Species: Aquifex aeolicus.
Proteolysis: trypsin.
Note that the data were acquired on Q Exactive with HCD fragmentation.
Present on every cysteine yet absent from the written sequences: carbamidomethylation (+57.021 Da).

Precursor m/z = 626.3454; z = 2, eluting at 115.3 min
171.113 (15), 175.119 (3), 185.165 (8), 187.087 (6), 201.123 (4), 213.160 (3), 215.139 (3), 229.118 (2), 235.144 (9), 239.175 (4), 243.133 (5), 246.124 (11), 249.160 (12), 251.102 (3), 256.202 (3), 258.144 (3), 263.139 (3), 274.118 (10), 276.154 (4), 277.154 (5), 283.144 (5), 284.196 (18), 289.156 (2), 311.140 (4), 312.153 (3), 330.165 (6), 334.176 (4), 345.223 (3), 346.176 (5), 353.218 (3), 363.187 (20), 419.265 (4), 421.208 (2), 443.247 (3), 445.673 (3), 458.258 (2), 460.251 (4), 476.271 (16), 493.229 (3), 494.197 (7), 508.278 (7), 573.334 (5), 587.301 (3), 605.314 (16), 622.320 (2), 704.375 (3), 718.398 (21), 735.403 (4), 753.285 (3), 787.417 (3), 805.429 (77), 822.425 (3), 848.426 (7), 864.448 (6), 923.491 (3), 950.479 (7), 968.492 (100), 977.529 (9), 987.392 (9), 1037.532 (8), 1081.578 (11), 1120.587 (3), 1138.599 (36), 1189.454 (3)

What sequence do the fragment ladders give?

Precursor m/z = 626.3454, charge = 2+, neutral mass = 1250.676 Da.

y ladder (C-terminus first), start = water + proton (19.018):
y2 276.154: +257.136 = possibly A + W, or E + K, or R + T
y3 363.187: +87.033 = S
y4 476.271: +113.084 = L/I
y5 605.314: +129.043 = E
y6 718.398: +113.084 = L/I
y7 805.429: +87.031 = S
y8 968.492: +163.063 = Y
y9 1081.578: +113.086 = L/I
y10 1138.599: +57.021 = G
From the final y ion to the full peptide (MH+): 113.08 = L/I

Here is the b series, read from the N-terminus and starting from a proton (1.007):
b2 171.113: +170.106 = possibly A + V, or G + L/I
b3 284.196: +113.083 = L/I

Result: LGLYSLELS{257.136}, incomplete where a mass is shown. Each L may be isoleucine.

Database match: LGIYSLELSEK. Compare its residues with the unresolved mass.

EK weighs 257.138, for the gap of 257.136.
Total: 1250.676 Da calculated, 1250.676 Da from the precursor.

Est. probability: 99%
Fragment matches:
- 171.113: b2+
- 201.123: internal-SL
- 215.139: internal-LE-CO
- 243.133: internal-LE
- 249.160: internal-IY-CO
- 251.102: internal-YS
- 256.202: a3+
- 258.144: y2-H2O+
- 276.154: y2+
- 277.154: internal-IY
- 284.196: b3+
- 312.153: internal-SLE-H2O
- 330.165: internal-SLE
- 334.176: internal-GIY
- 363.187: y3+
- 421.208: internal-GIYS
- 443.247: internal-SLEL
- 458.258: y4-H2O+
- 476.271: y4+
- 493.229: internal-YSLE
- 587.301: y5-H2O+
- 605.314: y5+
- 718.398: y6+
- 787.417: y7-H2O+
- 805.429: y7+
- 950.479: y8-H2O+
- 968.492: y8+
- 1081.578: y9+
- 1120.587: y10-H2O+
- 1138.599: y10+